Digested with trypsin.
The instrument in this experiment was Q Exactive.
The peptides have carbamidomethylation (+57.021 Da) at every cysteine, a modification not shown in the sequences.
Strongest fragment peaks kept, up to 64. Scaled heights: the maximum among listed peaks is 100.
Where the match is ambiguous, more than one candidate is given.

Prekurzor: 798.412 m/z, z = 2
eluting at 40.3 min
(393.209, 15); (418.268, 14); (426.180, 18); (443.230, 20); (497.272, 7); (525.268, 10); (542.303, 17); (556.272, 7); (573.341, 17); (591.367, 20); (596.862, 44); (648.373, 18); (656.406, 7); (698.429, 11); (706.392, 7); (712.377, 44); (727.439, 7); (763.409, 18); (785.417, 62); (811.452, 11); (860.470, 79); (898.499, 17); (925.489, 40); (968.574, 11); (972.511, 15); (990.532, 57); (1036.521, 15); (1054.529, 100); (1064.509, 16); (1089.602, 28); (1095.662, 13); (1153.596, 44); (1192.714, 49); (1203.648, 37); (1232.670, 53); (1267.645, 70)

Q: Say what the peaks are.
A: y4 418.268, b4 443.230, b5-NH3 525.268, b5 542.303, y6-CH4SO 648.373, y6 712.377, y7 811.452, y8 925.489, y9-CH4SO 990.532, y9-H2O 1036.521, y9 1054.529, y10-CH4SO 1089.602, y10 1153.596, y11-CH4SO 1203.648, y11 1267.645

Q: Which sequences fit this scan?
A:
  TNLNVENVFM(+15.99)SIAK, probability 99%

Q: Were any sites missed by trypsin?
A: None.

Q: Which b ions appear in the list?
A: b4 and b5.

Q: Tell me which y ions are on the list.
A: y4, y6, y7, y8, y9, y10 and y11.

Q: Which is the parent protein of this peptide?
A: Ras-related protein RABE1d (RABE1D, Q9LZD4), residues 162 to 175.